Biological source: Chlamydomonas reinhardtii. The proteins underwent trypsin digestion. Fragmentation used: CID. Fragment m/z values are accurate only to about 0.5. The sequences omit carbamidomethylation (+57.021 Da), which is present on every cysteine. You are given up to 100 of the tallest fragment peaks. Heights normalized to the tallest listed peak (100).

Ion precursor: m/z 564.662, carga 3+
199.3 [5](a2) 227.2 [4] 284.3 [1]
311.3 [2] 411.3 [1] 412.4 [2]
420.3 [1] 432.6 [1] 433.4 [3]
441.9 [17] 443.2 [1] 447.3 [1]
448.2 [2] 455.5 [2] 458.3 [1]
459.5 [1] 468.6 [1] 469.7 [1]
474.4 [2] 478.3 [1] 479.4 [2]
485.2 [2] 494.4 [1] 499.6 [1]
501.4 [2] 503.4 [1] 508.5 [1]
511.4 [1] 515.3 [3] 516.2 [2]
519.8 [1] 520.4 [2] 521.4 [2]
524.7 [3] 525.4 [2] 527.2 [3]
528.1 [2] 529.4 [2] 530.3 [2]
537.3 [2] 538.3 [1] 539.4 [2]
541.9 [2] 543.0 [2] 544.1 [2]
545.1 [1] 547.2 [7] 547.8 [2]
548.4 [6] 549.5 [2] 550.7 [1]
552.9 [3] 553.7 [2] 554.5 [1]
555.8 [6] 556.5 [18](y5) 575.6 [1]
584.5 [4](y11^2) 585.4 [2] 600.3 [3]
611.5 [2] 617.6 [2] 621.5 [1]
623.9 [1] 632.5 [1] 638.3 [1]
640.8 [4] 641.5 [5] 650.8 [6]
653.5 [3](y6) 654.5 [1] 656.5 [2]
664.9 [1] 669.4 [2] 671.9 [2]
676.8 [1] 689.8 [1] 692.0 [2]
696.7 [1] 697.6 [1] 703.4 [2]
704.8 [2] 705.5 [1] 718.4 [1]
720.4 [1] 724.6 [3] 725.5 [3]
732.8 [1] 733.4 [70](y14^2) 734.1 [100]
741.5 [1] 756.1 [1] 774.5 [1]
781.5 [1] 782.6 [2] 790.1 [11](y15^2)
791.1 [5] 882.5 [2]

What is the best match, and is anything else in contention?
IIGQLEEQGAPAKLPK (confidence 0.99)